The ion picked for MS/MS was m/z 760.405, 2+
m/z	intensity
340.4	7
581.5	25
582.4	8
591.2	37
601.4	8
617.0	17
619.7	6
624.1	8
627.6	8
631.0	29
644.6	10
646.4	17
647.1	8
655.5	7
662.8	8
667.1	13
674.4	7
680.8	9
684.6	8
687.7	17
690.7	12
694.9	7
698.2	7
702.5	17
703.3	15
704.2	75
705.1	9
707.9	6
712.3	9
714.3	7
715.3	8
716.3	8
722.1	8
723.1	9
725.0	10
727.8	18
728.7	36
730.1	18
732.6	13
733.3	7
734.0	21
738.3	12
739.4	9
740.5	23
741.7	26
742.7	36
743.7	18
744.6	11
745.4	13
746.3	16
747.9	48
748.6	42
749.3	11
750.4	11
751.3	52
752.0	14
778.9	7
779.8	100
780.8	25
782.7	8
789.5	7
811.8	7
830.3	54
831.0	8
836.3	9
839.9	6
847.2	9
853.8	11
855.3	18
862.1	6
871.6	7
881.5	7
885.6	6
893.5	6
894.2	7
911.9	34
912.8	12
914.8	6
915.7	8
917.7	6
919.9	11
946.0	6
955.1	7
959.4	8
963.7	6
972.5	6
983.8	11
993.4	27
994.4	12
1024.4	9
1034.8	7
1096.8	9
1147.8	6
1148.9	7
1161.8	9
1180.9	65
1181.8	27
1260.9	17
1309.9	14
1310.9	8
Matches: {"IPEPTEDELHVLK": "very strong, 99%"}
Modifications: none; Formula: C68H110N16O23; Theoretical neutral mass: 1518.7930 Da; Bond coverage: 8 of 12; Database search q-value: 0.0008; Protein: 2Fe-2S ferredoxin-type domain-containing protein (SELMODRAFT_104354, D8RBK4); Measured neutral mass: 1518.795 Da
Fragment assignments: 340.4 -> b3, 591.2 -> y10²⁺, 704.2 -> y12²⁺, 751.3 -> p-H2O²⁺, 782.7 -> b7, 853.8 -> y7, 893.5 -> b8-H2O, 911.9 -> b8, 912.8 -> b8+i, 1161.8 -> b10, 1180.9 -> y10, 1181.8 -> y10+i, 1260.9 -> b11, 1309.9 -> y11, 1310.9 -> y11+i

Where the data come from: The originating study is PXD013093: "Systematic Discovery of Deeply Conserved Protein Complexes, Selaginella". Taxon: Selaginella moellendorffii. The sample: run type: fraction series; material: green tissue; extract: native protein extract, size exclusion chromatography; fraction: SEC fraction 04. The proteins were cleaved with trypsin. The peptides were measured on Orbitrap Fusion Lumos. Fragment m/z values are accurate only to about 0.5.